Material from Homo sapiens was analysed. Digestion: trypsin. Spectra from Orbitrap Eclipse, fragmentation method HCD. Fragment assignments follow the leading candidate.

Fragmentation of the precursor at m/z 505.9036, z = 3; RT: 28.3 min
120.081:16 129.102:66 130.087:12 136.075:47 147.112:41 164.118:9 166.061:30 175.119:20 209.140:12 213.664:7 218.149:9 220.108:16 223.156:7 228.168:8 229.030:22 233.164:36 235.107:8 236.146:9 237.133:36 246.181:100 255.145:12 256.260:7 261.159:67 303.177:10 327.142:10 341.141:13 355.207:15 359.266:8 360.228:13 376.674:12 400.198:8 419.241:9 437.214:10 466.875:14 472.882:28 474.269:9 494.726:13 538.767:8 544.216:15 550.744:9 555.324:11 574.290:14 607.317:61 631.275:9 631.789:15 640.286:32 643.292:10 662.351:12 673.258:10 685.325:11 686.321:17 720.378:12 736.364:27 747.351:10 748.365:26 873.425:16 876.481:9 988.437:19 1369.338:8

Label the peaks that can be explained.
y1 +R (175.119), y3 +FP (419.241), y5 +TS (607.317), y6 +E (736.364), y7 +H (873.425), y7 2+ (437.214), y8 +D (988.437), y8 2+ (494.726), y10 2+ +YQ (640.286), y11 3+ +H (472.882), b2 +VH (237.133), b3 +Y (400.198), b5 +QD (643.292), y2-NH3 (255.145), y10-H2O 2+ (631.275), a2 (209.140), int HYQD (544.216), imm. F (120.081), imm. Y (136.075)

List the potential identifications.
VHYQDHETSFPR (confident, 99%)